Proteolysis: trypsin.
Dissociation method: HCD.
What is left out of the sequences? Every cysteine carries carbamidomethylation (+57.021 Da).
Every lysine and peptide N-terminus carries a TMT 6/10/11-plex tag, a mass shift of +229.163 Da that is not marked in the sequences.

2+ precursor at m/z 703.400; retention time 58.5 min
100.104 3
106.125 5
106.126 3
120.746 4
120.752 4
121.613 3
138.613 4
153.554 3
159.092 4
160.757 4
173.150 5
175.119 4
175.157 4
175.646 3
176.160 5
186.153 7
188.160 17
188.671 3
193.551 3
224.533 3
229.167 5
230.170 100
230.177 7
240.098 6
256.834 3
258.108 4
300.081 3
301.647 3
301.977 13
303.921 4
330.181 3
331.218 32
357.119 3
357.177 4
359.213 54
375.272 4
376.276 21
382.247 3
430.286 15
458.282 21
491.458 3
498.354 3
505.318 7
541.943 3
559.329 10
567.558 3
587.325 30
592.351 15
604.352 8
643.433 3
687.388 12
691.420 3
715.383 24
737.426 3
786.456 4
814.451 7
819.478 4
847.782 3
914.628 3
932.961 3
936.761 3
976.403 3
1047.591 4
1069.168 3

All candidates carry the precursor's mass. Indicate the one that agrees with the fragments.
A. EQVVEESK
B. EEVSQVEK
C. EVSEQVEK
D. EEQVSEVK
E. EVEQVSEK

E fits best.

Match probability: 99%
Annotation: 230.170: whole tag; 240.098: int(EQ-H2O); 258.108: int(EQ); 331.218: a1; 357.177: int(VEQ); 359.213: b1; 376.276: y1; 430.286: a2; 458.282: b2; 505.318: y2; 559.329: a3; 587.325: b3; 592.351: y3; 687.388: a4; 691.420: y4; 715.383: b4; 786.456: a5; 814.451: b5; 819.478: y5; 1047.591: y7